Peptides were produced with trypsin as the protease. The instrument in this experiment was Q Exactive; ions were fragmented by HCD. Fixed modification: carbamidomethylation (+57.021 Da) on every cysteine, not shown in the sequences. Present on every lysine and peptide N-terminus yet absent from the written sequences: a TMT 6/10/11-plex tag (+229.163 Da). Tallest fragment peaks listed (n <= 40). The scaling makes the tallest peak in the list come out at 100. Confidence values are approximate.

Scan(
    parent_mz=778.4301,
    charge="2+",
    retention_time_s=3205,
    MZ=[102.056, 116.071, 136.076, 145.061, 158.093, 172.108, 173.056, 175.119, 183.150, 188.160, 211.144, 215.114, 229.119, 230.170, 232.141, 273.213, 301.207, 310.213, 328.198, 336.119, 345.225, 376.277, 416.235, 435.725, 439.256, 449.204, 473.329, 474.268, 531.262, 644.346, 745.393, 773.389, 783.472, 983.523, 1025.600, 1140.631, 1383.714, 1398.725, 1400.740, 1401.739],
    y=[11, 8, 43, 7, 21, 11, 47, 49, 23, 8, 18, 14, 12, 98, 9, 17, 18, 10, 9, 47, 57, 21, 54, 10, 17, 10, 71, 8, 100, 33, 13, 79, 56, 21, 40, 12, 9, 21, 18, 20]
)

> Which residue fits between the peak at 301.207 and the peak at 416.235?
A residue mass of 115.027, that of aspartate (D), matches the observed gap of 115.028.

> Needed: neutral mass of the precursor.
1554.846 Da, from (m/z − 1.00728) × 2.

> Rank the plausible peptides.
- ADDLEPIVELGR (99%)

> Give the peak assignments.
102.056 immonium E
158.093 y1-NH3
175.119 y1
183.150 internal PI-CO
211.144 internal PI
215.114 y2-NH3
229.119 internal DL
230.170 intact tag
232.141 y2
273.213 a1
301.207 b1
310.213 internal PIV
328.198 y3-NH3
345.225 y3
416.235 b2
439.256 internal EPIV
474.268 y4
531.262 b3
644.346 b4
745.393 a5
773.389 b5
783.472 y7
983.523 b7
1025.600 y9
1140.631 y10

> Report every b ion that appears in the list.
b1, b2, b3, b4, b5 and b7.

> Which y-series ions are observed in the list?
y1, y2, y3, y4, y7, y9 and y10.

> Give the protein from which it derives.
Dual specificity mitogen-activated protein kinase kinase 6 (Map2k6, P70236), residues 50 to 61 (shared; other genes: 1).

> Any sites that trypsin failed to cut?
No, none.